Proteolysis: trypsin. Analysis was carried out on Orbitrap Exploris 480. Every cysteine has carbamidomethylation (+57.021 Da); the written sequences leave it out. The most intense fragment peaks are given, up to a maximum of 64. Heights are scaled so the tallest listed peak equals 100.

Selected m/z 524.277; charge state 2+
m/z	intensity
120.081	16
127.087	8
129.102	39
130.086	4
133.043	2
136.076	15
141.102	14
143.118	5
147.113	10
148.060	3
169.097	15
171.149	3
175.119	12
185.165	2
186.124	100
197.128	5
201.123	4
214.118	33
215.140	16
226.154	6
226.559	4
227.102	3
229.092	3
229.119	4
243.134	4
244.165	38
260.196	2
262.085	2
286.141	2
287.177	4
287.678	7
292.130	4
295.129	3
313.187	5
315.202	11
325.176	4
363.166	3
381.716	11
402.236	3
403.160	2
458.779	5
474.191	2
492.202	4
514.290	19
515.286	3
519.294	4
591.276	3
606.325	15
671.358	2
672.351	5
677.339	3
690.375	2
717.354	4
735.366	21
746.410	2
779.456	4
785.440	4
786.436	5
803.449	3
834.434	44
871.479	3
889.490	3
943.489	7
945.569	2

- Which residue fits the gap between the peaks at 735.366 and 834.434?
  Taking the difference yields 99.068, in agreement with valine (V), residue mass 99.068.

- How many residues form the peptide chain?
  10 residues in total.

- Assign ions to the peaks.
  - 147.113: y(1)
- 244.165: y(2)
- 315.202: y(3)
- 519.294: y(5)
- 606.325: y(6)
- 735.366: y(7)
- 834.434: y(8)
- 214.118: b(2)
- 313.187: b(3)
- 129.102: y(1)-H2O
- 130.086: y(1)-NH3
- 226.154: y(2)-H2O
- 717.354: y(7)-H2O
- 186.124: a(2)
- 141.102: int(AP-CO)
- 169.097: int(AP)
- 201.123: int(VE-CO)
- 229.119: int(VE)
- 292.130: int(SGF)
- 363.166: int(SGFA)
- 120.081: F immonium

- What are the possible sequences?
  NVVESGFAPK 99%